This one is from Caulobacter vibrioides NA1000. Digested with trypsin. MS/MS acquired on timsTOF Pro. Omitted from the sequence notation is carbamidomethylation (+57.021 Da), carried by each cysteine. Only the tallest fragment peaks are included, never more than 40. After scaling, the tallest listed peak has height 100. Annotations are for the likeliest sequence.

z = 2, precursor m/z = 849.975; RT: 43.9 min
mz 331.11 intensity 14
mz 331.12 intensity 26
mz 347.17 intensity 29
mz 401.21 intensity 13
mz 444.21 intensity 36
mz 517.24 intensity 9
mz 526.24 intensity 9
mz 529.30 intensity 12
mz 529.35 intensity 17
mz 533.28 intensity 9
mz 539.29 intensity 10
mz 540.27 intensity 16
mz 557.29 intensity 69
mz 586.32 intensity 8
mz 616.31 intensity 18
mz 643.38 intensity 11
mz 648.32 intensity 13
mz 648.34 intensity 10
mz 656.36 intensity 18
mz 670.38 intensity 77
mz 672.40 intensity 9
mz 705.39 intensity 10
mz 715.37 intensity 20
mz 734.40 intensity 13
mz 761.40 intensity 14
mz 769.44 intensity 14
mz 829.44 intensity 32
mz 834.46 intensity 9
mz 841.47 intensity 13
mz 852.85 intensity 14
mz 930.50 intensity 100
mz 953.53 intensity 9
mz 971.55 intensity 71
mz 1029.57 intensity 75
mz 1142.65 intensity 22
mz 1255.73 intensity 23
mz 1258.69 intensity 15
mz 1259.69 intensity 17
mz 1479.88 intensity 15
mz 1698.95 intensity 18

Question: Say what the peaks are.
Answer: 529.35 [y4]; 829.44 [y7]; 930.50 [y8]; 1029.57 [y9]; 1142.65 [y10]; 1255.73 [y11]; 331.12 [b3]; 444.21 [b4]; 557.29 [b5]; 670.38 [b6]; 769.44 [b7]; 539.29 [b5-H2O]; 540.27 [b5-NH3]; 529.30 [a5]; 841.47 [parent-NH3^2+]

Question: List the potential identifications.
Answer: SDQILLVTDQGQLIR
Probability correct: 0.99
Not ruled out: -

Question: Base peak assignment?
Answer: The peak at m/z 930.50 is the ion y8, which here means the last 8 residues (TDQGQLIR), charge 1+.